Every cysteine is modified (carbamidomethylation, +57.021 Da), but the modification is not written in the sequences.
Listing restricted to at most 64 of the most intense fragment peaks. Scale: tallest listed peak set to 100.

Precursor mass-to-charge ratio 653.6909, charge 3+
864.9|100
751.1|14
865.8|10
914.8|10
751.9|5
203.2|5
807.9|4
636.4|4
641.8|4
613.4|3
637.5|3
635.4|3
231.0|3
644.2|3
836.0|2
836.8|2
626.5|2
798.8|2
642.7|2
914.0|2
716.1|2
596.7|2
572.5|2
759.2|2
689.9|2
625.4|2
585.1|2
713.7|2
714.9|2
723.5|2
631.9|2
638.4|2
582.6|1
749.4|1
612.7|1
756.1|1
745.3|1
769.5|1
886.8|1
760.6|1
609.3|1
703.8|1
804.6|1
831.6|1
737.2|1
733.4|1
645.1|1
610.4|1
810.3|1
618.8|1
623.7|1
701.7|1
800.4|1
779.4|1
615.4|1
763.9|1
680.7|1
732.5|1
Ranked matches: not identified
Precursor neutral mass: 1958.051 Da

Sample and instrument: Organism of origin: Mus musculus. Experimental condition: strain: 4T1; material: extracellular vesicles; treatment: paclitaxel; time: 72 h; medium: EV-depleted medium with 5% FBS. Acquired on LTQ Orbitrap Elite. Fragment masses are of low resolution, good to about 0.5 m/z.